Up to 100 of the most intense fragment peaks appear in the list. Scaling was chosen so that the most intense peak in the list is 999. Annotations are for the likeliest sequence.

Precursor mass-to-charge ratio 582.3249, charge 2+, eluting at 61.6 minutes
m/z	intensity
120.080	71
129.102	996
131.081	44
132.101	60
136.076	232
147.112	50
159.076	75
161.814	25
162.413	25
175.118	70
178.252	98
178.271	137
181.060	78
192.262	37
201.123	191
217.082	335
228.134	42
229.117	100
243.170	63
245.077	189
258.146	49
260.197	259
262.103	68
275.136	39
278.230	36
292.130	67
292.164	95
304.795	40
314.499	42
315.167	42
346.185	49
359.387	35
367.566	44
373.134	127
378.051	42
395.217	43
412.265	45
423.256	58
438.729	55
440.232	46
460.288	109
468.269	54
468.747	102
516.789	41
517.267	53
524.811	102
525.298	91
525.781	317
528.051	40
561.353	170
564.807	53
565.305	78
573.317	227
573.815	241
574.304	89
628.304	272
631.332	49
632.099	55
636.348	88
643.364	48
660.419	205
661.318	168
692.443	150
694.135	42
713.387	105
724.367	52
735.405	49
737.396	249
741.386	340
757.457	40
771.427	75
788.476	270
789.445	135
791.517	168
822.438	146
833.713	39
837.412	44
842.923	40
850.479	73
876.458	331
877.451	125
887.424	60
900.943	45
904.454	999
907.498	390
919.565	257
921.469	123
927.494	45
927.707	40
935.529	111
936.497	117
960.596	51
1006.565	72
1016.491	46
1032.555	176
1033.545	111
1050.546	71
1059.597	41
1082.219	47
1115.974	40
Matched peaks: y1 at 132.101, imm Y at 136.076, a2 at 217.082, y2-NH3 at 243.170, b2 at 245.077, y2 at 260.197, b3 at 373.134, y3 at 423.256, y7^2 at 460.288, y8^2 at 524.811, RLYK internal at 561.353, parent-H2O^2 at 573.317, parent-NH3^2 at 573.815, b5 at 628.304, y5 at 692.443, b6-NH3 at 724.367, b6 at 741.386, y6 at 791.517, a7 at 876.458, b7-NH3 at 887.424, b7 at 904.454, y7 at 919.565, b8 at 1032.555
Candidates, best first:
#1 DEQVRLYKL [near certain, 99%]
Modified residues: none
Chemical formula: C52H86N14O16
Explained intensity: 41%
Bond coverage: 8 of 8
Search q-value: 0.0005
Protein match: Lamin-B2 (LMNB2, Q03252)
Protein positions: 268-276
Taxon: Homo sapiens
Measured neutral mass: 1162.635 Da
Apparently also in the isolation window: SAVGLTAYVQR, 2+, precursor 582.82. Ions: b2 at 159.076, y1 at 175.118, b3 at 258.146, b4 at 315.167, y4 at 565.305, y5 at 636.348, y6 at 737.396, y7 at 850.479, y8 at 907.498, y9 at 1006.565

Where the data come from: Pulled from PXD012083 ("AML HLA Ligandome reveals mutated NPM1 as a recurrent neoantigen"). This sample is of Homo sapiens origin. The sample: clinical group: acute myeloid leukemia; extract: HLA-bound peptides (immunoprecipitation). Protease treatment was omitted before the peptides were measured. Dissociation method: HCD.